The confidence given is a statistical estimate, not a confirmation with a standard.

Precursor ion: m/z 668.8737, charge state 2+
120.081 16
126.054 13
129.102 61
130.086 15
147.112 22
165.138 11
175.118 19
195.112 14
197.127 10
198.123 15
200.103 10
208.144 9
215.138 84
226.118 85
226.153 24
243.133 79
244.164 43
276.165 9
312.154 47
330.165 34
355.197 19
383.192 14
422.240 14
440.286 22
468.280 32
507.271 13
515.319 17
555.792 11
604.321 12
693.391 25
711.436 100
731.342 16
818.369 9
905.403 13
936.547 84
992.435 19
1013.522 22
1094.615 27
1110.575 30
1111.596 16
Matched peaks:
y1 +K	147.112
y2 +P	244.164
y5 +TGL	515.319
y7 +PV	711.436
y9 +PQ	936.547
y11 +SA	1094.615
b2 +LE	243.133
b3 +S	330.165
y1-H2O	129.102
y1-NH3	130.086
y2-H2O	226.153
b3-H2O	312.154
b4-H2O	383.192
a2	215.138
int. PV	197.127
int. PQ-CO	198.123
int. PQ	226.118
int. PVTG	355.197
int. PQPV	422.240
int. PVTGL	468.280
Peptide call: LESAPQPVTGLPK
Estimated probability: 99%
Also possible: none
PTMs: none | Chemical formula: C60H101N15O19 | Theoretical neutral mass: 1335.7398 Da | Backbone bonds with an ion: 7 of 12

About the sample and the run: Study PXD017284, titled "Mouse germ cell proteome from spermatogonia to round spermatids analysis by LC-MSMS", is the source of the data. The sample was sourced from Mus musculus. The peptides come from proteins digested with trypsin. How were the spectra acquired? On Q Exactive HF, using HCD.